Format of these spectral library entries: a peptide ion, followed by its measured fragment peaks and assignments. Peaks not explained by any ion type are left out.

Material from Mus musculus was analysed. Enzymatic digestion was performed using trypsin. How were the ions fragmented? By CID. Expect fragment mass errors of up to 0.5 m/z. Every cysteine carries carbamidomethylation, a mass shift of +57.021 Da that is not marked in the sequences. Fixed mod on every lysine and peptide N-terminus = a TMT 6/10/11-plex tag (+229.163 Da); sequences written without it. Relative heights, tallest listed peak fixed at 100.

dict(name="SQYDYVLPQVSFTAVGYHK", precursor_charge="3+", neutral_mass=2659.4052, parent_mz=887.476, peaks={376.24: (15, "y1"), 513.21: (29, "y2"), 514.16: (8, "y2 iso1"), 660.15: (4, "y10-H2O 2+"), 676.17: (17, "y3"), 677.23: (7, "y3 iso1"), 712.09: (27, "b10 2+"), 723.21: (23, "b4"), 733.24: (63, "y4"), 734.43: (23, "y4 iso1"), 782.09: (57, "y12 2+ or y18 3+"), 819.89: (5, "b12-H2O 2+"), 832.24: (21, "y5"), 833.32: (13, "y5 iso1"), 838.60: (12, "y13 2+"), 870.17: (20, "b13-H2O 2+"), 903.29: (13, "y6"), 904.37: (7, "y6 iso1"), 964.40: (3, "b15 2+"), 969.98: (11, "y15 2+"), 985.17: (29, "b6"), 992.81: (4, "b16 2+"), 1004.31: (15, "y7"), 1005.45: (10, "y7 iso1"), 1098.27: (100, "b7"), 1143.49: (21, "b18 2+"), 1151.33: (6, "y8"), 1238.42: (13, "y9"), 1323.38: (4, "b9"), 1324.42: (4, "b9 iso1"), 1422.50: (4, "b10"), 1562.53: (5, "y12")})
Confidence: secure

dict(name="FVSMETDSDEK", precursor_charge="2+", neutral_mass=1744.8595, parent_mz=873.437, peaks={349.19: (11, "a1"), 376.23: (25, "y1"), 377.22: (32, "b1"), 448.21: (8, "a2"), 476.19: (31, "b2"), 487.24: (7, "y2-H2O"), 505.19: (95, "y2"), 506.07: (12, "y2 iso1"), 563.17: (18, "b3"), 676.19: (9, "b4-H2O"), 694.13: (18, "b4"), 707.15: (94, "y4"), 708.12: (17, "y4 iso1"), 822.12: (12, "y5"), 823.22: (44, "b5"), 824.41: (6, "b5 iso1"), 864.34: (65, "parent-H2O 2+"), 923.22: (34, "y6"), 1039.26: (100, "b7"), 1040.38: (16, "b7 iso1"), 1052.34: (22, "y7"), 1126.27: (5, "b8"), 1183.36: (20, "y8"), 1241.33: (95, "b9"), 1242.38: (32, "b9 iso1"), 1270.33: (54, "y9"), 1271.45: (11, "y9 iso1"), 1369.32: (32, "y10")})
Confidence: secure

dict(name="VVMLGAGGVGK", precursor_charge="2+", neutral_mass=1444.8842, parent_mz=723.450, peaks={329.37: (18, "b1"), 376.34: (31, "y1"), 428.38: (28, "b2"), 433.45: (22, "y2"), 559.40: (34, "b3"), 589.36: (12, "y4"), 646.49: (43, "y5"), 672.33: (44, "b4"), 711.38: (10, "b5-H2O"), 714.51: (51, "parent-H2O 2+"), 717.40: (27, "y6"), 729.42: (13, "b5"), 774.41: (62, "y7"), 800.42: (28, "b6"), 839.30: (100, "b7-H2O"), 887.46: (29, "y8"), 1013.71: (15, "b9"), 1018.64: (30, "y9"), 1117.63: (31, "y10")})
Confidence: secure

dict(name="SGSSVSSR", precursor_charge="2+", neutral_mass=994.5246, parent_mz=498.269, peaks={158.09: (4, "y1-NH3"), 175.19: (7, "y1"), 262.10: (2, "y2"), 289.33: (3, "a1"), 317.25: (8, "b1"), 332.12: (7, "y3-NH3"), 489.38: (100, "parent-H2O 2+"), 530.21: (2, "b4-H2O"), 548.27: (11, "b4"), 619.31: (6, "a5"), 629.25: (4, "b5-H2O"), 647.34: (34, "b5"), 648.32: (4, "b5 iso1"), 679.30: (12, "y7"), 680.27: (2, "y7 iso1"), 716.32: (4, "b6-H2O"), 734.36: (23, "b6"), 735.27: (2, "b6 iso1"), 793.43: (3, "a7"), 803.41: (10, "b7-H2O"), 821.33: (18, "b7"), 822.33: (3, "b7 iso1")})
Confidence: secure

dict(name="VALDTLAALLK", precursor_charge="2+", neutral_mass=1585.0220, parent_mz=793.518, peaks={329.17: (20, "b1"), 376.26: (44, "y1"), 400.21: (26, "b2"), 489.06: (34, "y2"), 513.34: (15, "b3"), 602.29: (23, "y3"), 628.19: (100, "b4"), 673.23: (23, "y4"), 729.26: (28, "b5"), 744.30: (31, "y5"), 784.28: (41, "parent-H2O 2+"), 842.32: (31, "b6"), 857.38: (18, "y6"), 913.31: (39, "b7"), 958.55: (85, "y7"), 984.49: (44, "b8"), 1073.51: (33, "y8"), 1097.52: (27, "b9"), 1186.72: (23, "y9"), 1257.47: (31, "y10")})
Confidence: secure